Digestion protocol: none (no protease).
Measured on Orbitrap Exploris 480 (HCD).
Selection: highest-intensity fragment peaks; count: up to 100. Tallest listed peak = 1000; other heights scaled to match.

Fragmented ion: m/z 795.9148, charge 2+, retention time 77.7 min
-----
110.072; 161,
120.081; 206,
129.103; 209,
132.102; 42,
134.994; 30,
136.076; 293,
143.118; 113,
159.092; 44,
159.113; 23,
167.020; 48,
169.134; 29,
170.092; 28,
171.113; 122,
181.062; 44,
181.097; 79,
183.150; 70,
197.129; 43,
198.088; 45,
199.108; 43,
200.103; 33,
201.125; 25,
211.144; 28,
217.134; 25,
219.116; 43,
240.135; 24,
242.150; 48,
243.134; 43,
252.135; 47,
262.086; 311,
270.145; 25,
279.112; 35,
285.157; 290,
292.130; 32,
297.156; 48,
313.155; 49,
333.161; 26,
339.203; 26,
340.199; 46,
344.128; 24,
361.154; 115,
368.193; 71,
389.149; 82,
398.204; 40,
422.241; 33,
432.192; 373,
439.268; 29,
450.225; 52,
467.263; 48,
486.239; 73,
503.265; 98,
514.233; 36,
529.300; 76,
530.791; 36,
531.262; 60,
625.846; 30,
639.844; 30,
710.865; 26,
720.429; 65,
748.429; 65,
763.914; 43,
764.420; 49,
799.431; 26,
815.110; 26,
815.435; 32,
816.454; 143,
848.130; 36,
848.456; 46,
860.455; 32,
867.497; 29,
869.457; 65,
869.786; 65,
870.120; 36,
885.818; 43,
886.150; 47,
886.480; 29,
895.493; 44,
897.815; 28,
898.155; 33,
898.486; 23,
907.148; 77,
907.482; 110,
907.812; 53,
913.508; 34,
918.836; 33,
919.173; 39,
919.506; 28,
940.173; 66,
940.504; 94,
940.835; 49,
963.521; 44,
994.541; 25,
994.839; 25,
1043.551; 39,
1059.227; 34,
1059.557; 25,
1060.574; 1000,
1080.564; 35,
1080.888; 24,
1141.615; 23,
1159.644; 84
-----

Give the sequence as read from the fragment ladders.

Converting the precursor at m/z 795.9148 (2+) to neutral mass gives 1589.815 Da.

y ladder (C-terminus first), start = water + proton (19.018):
y2 313.155: +294.137 = perhaps F + F
y ion 816.454: +503.299 = residues left unassigned
y ion 963.521: +147.067 = F
y ion 1060.574: +97.053 = P
y ion 1159.644: +99.070 = V
Whole peptide (MH+) minus the last y ion: 431.18 = residues left unassigned

From the N-terminus, the b series, with one proton (1.007) as its origin:
b2 171.113: +170.106 = possibly A + V, or G + L/I
b3 285.157: +114.044 = N
b4 432.192: +147.035 = M(+15.99)
b5 531.262: +99.070 = V
b ion 1141.615: +610.353 = residues left unassigned
Last b ion to whole peptide (MH+, less water): 431.20 = residues left unassigned

From b 1141.615, y 816.454 and the neutral mass: 366.24 = residues left unassigned
From b 1141.615, y 313.155 and the neutral mass: 137.06 = H

Reading, N- to C-terminus: <gap 170.106>NM(ox)VPF<gap 366.24>H<gap 294.137> (unresolved stretches are given as masses).

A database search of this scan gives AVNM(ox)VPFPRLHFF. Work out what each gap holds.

Gap 170.106 -> AV (170.106)
Gap 366.24 -> PRL (366.238)
Gap 294.137 -> FF (294.137)
Whole peptide: calculated 1589.818 Da, measured 1589.815.

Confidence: 0.99
Peak labels: 110.072 (H immonium), 120.081 (F immonium), 143.118 (a2), 171.113 (b2), 285.157 (b3), 313.155 (y2), 361.154 (int(VNM(ox))), 368.193 (b4-CH4SO), 432.192 (b4), 467.263 (b5-CH4SO), 503.265 (a5), 514.233 (b5-NH3), 530.791 (y8^2), 531.262 (b5), 639.844 (b11^2), 710.865 (y11^2), 748.429 (int(PFPRLH)), 763.914 (precursor-CH4SO^2), 764.420 (precursor-CH4SO^2 isotope), 799.431 (y6-NH3), 816.454 (y6), 963.521 (y7), 1043.551 (y8-NH3), 1060.574 (y8), 1141.615 (b10), 1159.644 (y9)